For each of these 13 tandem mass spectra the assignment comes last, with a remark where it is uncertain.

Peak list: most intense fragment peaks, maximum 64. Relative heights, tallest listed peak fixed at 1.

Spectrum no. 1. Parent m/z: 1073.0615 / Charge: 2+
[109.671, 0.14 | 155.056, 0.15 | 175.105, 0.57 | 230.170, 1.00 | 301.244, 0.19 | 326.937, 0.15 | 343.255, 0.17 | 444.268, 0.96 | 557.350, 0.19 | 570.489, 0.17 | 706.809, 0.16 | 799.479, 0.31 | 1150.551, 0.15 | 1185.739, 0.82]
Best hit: unidentified
Observed mass: 2144.108 Da

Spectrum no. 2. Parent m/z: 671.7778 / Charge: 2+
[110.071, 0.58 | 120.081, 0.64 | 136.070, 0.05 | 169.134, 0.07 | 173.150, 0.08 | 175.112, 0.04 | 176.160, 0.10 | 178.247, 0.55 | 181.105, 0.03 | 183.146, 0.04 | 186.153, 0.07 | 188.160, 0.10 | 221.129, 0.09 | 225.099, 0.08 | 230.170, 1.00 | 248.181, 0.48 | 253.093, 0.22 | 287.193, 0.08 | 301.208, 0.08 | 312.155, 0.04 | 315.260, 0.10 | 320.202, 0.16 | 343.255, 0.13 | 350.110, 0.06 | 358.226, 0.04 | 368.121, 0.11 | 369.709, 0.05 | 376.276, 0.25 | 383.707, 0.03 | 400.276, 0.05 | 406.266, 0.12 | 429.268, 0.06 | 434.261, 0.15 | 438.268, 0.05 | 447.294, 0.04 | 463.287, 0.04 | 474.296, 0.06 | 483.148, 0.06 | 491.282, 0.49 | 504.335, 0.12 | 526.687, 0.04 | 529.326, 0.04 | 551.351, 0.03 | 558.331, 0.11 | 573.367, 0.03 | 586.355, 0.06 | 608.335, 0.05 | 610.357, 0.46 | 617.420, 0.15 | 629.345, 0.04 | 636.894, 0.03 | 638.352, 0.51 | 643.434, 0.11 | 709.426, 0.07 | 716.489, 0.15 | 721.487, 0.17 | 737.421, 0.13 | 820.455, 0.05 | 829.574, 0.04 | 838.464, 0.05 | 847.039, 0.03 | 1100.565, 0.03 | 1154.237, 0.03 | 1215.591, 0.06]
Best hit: unknown
Observed mass: 1341.541 Da

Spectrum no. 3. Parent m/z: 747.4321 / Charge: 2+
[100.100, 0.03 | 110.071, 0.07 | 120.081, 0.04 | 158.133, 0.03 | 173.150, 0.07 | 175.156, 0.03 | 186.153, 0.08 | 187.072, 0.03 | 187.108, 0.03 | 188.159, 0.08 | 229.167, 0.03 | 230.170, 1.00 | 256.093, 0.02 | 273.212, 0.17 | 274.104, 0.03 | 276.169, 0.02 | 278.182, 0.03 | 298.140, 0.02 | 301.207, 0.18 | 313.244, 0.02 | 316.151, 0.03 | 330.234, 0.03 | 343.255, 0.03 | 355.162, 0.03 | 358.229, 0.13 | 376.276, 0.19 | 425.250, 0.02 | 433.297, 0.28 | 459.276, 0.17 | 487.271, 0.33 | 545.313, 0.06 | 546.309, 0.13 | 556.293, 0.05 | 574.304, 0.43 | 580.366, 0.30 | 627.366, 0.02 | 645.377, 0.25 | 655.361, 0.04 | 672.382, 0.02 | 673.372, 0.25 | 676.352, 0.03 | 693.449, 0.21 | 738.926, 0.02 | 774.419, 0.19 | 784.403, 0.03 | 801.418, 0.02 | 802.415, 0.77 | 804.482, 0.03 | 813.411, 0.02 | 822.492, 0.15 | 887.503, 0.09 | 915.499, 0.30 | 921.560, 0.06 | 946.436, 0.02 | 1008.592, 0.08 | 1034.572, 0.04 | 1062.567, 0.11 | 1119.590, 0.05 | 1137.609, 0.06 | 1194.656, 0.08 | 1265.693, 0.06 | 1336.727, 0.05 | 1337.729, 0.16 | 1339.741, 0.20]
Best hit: unknown
Observed mass: 1492.850 Da

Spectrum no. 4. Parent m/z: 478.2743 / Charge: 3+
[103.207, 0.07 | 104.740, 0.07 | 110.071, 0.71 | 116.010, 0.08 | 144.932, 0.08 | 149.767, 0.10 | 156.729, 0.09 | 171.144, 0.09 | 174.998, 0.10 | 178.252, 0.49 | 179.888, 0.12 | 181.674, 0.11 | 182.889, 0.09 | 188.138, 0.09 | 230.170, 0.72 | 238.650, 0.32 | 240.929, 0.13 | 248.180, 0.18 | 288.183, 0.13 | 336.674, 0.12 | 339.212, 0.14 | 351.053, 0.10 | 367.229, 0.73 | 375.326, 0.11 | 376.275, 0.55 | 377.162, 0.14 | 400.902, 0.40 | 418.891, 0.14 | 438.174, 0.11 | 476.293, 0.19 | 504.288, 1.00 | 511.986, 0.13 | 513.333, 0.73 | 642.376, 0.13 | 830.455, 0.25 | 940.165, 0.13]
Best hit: [+229.1629]-HHVSTEHK[+229.1629]
Posterior probability: 90%
PTMs: a TMT 6/10/11-plex tag on the N-terminus and a TMT 6/10/11-plex tag on K8 | Calculated mass: 1431.7988 Da | Observed mass: 1431.801 Da | Residues the ladder does not order: S4-T5
Matched peaks: y1 +K[+229.1629] 376.275, y2 +H 513.333, y3 +E 642.376, y5 +ST 830.455, b1 +[+229.1629]-H 367.229, b2 +H 504.288, a2 476.293, immonium H 110.071, intact tag 230.170

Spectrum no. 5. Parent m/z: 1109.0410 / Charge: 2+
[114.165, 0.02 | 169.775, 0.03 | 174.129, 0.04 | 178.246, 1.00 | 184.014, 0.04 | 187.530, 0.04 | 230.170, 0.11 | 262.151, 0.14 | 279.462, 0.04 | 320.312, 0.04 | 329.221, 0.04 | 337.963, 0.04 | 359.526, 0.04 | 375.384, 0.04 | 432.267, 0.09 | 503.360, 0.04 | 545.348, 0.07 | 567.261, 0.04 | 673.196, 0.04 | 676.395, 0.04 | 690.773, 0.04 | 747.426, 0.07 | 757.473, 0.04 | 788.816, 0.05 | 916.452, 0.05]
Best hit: no peptide assigned
Observed mass: 2216.067 Da

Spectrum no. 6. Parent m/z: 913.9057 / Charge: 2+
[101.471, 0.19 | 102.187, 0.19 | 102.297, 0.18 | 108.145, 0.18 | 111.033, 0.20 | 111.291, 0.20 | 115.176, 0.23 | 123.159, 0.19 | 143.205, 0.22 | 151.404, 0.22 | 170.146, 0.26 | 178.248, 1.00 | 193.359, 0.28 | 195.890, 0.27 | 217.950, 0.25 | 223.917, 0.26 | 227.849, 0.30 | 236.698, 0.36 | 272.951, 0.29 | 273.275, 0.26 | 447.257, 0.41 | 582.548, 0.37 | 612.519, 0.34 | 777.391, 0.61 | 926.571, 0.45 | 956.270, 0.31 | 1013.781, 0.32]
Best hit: unassigned
Observed mass: 1825.797 Da

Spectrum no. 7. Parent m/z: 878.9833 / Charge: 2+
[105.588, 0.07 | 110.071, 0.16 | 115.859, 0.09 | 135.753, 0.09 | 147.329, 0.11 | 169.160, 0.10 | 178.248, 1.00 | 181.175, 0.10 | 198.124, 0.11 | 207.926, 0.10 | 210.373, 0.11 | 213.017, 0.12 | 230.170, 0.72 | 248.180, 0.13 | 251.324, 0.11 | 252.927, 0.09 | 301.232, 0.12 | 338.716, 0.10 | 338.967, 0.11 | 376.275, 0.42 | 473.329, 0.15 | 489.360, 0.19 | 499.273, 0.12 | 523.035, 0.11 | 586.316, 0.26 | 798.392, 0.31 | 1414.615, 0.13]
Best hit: no peptide assigned
Observed mass: 1755.952 Da

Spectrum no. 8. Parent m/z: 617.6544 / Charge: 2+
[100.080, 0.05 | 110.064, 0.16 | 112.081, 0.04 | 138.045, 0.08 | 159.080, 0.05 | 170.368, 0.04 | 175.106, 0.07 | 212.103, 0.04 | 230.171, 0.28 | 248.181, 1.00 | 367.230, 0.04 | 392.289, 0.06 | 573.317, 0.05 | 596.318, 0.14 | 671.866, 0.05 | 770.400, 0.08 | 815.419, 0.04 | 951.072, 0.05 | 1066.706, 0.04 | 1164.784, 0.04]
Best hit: unassigned
Observed mass: 1233.294 Da

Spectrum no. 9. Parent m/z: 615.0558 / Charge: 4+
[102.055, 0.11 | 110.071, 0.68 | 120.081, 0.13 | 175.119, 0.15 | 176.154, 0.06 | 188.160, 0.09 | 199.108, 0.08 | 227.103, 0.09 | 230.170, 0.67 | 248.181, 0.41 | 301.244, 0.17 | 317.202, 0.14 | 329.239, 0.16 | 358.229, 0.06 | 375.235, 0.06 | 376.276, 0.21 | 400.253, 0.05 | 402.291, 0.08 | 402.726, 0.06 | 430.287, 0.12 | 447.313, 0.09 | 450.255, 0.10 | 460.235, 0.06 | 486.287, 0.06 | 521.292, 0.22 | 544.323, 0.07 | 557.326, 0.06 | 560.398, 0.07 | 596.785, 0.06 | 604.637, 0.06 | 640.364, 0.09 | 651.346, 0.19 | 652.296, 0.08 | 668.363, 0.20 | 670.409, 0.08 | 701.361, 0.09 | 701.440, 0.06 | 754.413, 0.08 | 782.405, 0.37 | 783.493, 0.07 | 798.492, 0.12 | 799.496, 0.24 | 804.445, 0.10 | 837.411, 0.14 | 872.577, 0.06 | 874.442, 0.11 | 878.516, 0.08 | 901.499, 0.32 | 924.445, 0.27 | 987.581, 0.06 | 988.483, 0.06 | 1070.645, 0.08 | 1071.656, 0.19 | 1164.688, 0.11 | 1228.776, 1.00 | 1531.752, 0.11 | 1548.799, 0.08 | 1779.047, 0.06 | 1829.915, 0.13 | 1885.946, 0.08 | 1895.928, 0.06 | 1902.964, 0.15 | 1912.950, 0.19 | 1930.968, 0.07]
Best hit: unidentified
Observed mass: 2456.194 Da

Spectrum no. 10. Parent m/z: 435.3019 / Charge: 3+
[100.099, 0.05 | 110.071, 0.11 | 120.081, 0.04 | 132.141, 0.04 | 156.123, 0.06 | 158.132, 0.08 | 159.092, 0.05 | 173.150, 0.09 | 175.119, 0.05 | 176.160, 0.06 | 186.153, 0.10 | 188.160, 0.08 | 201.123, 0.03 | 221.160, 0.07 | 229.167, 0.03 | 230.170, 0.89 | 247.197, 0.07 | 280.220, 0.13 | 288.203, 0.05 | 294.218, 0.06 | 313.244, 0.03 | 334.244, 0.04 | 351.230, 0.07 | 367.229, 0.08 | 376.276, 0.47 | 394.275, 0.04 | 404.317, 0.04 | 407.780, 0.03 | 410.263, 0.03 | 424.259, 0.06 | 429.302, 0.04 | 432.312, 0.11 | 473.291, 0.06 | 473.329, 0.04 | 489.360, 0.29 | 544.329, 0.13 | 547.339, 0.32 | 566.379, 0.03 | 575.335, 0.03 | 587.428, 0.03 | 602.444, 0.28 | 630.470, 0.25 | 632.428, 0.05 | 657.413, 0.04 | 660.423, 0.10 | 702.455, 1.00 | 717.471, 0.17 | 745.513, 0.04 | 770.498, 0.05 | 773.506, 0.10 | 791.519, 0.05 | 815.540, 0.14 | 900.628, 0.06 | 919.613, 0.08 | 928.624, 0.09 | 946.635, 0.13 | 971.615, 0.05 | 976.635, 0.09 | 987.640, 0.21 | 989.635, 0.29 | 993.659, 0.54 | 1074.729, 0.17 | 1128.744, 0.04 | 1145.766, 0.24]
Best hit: no peptide assigned
Observed mass: 1302.884 Da

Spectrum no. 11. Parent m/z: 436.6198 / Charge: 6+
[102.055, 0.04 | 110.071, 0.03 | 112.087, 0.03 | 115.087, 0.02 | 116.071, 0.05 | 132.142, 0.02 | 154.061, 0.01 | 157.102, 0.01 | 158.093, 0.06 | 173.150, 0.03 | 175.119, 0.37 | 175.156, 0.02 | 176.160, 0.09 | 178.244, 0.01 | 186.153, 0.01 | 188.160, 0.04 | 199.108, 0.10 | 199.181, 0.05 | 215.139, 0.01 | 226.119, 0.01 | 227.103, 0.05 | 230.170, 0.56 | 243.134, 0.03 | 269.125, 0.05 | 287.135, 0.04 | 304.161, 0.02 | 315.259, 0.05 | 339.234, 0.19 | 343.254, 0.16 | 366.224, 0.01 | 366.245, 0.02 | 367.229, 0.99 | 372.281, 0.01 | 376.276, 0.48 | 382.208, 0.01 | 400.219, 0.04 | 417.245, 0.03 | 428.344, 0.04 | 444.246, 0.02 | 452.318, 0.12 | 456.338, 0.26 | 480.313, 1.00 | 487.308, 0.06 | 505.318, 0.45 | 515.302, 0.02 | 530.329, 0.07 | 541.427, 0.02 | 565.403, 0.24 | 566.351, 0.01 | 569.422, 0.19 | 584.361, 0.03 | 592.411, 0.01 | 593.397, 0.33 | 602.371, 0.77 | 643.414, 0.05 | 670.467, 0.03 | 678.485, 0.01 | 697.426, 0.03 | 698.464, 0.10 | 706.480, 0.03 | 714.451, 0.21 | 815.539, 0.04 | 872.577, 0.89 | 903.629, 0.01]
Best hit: unidentified
Observed mass: 2613.675 Da

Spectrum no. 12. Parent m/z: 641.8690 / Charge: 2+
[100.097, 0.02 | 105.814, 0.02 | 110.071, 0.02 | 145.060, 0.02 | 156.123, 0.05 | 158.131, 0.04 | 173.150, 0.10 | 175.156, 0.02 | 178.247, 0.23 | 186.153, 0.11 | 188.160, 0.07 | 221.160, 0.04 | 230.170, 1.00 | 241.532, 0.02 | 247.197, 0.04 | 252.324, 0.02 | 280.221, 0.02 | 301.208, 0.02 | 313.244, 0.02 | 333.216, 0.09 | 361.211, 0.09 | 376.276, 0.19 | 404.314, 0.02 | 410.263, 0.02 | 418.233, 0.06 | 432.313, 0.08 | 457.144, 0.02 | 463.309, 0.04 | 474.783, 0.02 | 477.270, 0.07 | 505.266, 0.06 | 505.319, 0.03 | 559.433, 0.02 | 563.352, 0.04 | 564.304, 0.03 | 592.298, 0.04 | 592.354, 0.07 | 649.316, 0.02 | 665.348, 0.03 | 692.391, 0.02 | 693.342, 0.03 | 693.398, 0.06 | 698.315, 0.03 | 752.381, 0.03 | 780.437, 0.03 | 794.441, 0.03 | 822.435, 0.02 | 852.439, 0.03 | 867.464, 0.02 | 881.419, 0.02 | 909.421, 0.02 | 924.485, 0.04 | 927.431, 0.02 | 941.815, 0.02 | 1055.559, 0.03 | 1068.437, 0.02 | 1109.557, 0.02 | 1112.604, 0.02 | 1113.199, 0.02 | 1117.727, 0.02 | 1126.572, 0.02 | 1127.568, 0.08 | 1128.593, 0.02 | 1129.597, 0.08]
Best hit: unknown
Observed mass: 1281.723 Da

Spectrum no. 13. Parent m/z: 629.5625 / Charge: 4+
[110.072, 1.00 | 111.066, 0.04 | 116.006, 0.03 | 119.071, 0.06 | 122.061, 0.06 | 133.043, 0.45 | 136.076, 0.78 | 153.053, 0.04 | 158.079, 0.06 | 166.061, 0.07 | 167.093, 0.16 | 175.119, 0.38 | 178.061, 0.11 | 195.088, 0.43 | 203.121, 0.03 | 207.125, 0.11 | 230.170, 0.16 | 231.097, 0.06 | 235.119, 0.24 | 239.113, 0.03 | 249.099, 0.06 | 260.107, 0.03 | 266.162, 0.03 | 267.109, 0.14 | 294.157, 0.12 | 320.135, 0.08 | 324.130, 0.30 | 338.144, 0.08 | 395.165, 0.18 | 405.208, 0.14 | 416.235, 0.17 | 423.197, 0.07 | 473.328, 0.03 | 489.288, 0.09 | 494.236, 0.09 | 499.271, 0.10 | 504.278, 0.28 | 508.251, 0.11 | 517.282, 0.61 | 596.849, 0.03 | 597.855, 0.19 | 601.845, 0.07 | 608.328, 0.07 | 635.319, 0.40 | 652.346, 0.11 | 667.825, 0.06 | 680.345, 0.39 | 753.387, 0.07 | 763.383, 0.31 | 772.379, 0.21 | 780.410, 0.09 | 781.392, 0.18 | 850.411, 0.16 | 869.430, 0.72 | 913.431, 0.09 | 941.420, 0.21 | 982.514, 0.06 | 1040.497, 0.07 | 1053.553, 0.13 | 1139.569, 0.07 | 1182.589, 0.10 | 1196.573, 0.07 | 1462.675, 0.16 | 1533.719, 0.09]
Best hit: none found
Observed mass: 2514.221 Da

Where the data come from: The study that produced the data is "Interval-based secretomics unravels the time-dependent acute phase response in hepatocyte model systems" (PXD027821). The sample was sourced from Homo sapiens. Enzymatic digestion was performed using trypsin. Tandem mass spectra were obtained on Q Exactive.